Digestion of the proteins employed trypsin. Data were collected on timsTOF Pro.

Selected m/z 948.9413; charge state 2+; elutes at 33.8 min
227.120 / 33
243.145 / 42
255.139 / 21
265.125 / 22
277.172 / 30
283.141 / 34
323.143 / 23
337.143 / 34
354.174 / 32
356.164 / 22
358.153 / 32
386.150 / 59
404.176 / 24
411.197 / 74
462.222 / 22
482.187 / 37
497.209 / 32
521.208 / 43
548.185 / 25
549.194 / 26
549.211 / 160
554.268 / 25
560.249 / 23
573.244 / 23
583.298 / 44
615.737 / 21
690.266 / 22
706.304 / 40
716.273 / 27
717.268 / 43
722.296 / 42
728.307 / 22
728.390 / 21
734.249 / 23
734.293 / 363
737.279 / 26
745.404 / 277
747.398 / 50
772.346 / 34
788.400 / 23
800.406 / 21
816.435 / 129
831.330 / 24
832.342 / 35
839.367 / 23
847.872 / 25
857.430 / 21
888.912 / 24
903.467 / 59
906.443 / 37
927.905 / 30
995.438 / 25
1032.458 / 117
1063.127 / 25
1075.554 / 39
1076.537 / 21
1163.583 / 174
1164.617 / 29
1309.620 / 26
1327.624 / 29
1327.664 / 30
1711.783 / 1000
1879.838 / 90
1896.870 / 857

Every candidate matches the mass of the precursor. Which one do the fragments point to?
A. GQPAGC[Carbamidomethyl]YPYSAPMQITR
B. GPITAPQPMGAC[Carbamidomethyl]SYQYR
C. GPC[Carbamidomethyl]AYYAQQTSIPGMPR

Answer: A (GQPAGC[Carbamidomethyl]YPYSAPMQITR).

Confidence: 0.99
Peaks accounted for: 745.404 (y6+); 816.435 (y7+ +A); 903.467 (y8+ +S); 1163.583 (y10+ +PY); 772.346 (y13++ +GC[Carbamidomethyl]Y); 1711.783 (y15+ +PA); 283.141 (b3+ +GQP); 354.174 (b4+ +A); 411.197 (b5+ +G); 734.293 (b7+ +C[Carbamidomethyl]Y); 831.330 (b8+ +P); 728.390 (y6-NH3+); 1309.620 (y11-NH3+); 847.872 (y15-NH3++); 265.125 (b3-H2O+); 337.143 (b4-NH3+); 716.273 (b7-H2O+); 717.268 (b7-NH3+); 255.139 (a3+); 1896.870 (precursor+); 386.150 (internal-PAGC[Carbamidomethyl]); 549.211 (internal-PAGC[Carbamidomethyl]Y)